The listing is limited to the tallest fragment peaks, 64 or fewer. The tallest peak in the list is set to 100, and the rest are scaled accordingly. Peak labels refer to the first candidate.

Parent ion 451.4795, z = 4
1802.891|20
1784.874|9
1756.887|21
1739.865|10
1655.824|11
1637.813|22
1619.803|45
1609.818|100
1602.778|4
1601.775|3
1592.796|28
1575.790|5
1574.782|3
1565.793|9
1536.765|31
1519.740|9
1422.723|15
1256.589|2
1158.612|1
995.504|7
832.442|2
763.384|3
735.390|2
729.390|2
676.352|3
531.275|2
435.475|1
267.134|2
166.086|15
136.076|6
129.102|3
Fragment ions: y1 +F 166.086, y2 +T 267.134, b5 676.352, b6 +S 763.384, b11 1422.723, b12 +N 1536.765, b13 +T 1637.813, b12-NH3 1519.740, b13-H2O 1619.803, a6 735.390, a13 1609.818, prec 1802.891, Y immonium 136.076
Likeliest peptide: YARERSPYKRDNTF, probability 90%
Formula: C79H119N25O24; Calculated mass: 1801.8860 Da; Mass error: +1.6 ppm; Cleavages seen: 5 of 13; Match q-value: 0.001; Residues whose order the peaks leave open: Y1-R5, P7-D11

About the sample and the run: Species listed for the study: Homo sapiens and Human immunodeficiency virus 1. The experiment did not involve protease digestion of the sample. These spectra were measured on Q Exactive HF.